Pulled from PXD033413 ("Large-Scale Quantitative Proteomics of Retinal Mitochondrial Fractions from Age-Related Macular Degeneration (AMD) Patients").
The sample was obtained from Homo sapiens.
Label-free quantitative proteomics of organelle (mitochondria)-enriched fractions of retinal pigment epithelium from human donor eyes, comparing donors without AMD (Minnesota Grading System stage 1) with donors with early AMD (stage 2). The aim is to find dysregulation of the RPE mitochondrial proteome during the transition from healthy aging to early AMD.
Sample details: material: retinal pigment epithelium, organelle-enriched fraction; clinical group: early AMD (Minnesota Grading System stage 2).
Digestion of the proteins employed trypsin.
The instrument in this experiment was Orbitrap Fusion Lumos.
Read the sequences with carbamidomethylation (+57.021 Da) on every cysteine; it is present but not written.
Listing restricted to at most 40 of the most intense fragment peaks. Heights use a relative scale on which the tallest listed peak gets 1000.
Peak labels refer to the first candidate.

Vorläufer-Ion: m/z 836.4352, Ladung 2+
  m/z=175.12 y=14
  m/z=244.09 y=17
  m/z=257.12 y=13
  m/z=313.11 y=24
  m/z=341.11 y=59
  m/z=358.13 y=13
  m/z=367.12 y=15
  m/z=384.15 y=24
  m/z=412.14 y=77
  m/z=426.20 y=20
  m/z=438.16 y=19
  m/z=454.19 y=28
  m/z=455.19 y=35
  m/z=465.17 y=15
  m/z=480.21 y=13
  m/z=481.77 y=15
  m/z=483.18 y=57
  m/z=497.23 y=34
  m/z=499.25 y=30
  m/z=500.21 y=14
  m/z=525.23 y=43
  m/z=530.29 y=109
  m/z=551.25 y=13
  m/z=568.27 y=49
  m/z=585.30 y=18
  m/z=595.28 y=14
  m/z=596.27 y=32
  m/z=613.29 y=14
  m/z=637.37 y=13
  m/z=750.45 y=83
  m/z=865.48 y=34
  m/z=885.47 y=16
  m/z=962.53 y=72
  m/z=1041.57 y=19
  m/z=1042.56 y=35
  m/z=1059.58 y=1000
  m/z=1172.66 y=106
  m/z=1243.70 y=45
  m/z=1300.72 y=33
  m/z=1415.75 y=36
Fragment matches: 1059.58 (y9) | 530.29 (y9 2+) | 1172.66 (y10) | 750.45 (y6) | 412.14 (b5-NH3) | 962.53 (y8) | 483.18 (b6-NH3) | 1243.70 (y11) | 1415.75 (y13) | 1042.56 (y9-NH3) | 865.48 (y7) | 1300.72 (y12) | 596.27 (b7-NH3) | 1041.57 (y9-H2O) | 585.30 (a7) | 244.09 (internal N(deam)GA) | 481.77 (y8 2+) | 175.12 (y1) | 595.28 (b7-H2O) | 613.29 (b7) | 500.21 (b6) | 637.37 (y5) | 358.13 (internal ANN(deam)G) | 257.12 (b3)
Proposed peptide: AANN(deam)GALPPDLSYIVR, probability 0.98
PTMs: deamidation on N4
Formula: C74H118N20O24
Monoisotopic mass: 1670.8628 Da
Mass error: -4.1 ppm
Explained intensity: 81%
Bonds covered: 10 of 15
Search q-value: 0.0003
Taxon: Homo sapiens
Order not shown by the fragments: A1-N3, S12-V15